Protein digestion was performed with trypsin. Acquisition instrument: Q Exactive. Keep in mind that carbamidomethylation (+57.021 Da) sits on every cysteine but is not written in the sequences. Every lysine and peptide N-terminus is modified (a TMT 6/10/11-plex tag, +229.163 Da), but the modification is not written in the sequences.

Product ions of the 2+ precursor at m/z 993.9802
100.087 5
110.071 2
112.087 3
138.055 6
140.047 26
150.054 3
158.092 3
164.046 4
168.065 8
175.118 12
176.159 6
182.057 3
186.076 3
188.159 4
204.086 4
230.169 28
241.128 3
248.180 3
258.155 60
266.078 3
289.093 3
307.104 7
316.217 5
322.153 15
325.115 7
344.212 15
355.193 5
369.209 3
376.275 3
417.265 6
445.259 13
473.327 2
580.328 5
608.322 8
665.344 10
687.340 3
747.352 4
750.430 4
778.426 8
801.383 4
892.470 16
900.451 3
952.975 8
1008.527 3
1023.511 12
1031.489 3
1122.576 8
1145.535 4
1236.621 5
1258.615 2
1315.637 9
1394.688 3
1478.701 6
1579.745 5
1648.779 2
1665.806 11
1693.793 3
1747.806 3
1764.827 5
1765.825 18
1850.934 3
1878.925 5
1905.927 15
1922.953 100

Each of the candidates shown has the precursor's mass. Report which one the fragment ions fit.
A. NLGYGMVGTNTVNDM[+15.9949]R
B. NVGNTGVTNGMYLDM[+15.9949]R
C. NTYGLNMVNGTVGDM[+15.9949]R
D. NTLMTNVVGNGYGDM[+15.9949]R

Answer: C
Number of matched b and y ions: 6 for A, 4 for B, 13 for C and 5 for D.

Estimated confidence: 0.99
Fragment ions:
  258.155 y2-CH4SO
  230.169 intact tag
  892.470 b6
  322.153 y2
  344.212 b1
  445.259 b2
  175.118 y1
  1023.511 b7
  1665.806 b14
  665.344 b4
  1315.637 y13-CH4SO
  778.426 b5
  608.322 b3
  1122.576 b8
  1478.701 y14-CH4SO
  417.265 a2
  580.328 a3
  1579.745 y15-CH4SO
  1236.621 b9
  316.217 a1
  1145.535 y11-CH4SO
  801.383 y8-CH4SO
  750.430 a5
  687.340 y7-CH4SO
  1394.688 b11
  112.087 R-NH3 immonium
  158.092 y1-NH3
  1031.489 y10-CH4SO
  900.451 y9-CH4SO
  1648.779 b14-NH3
  1258.615 y12-CH4SO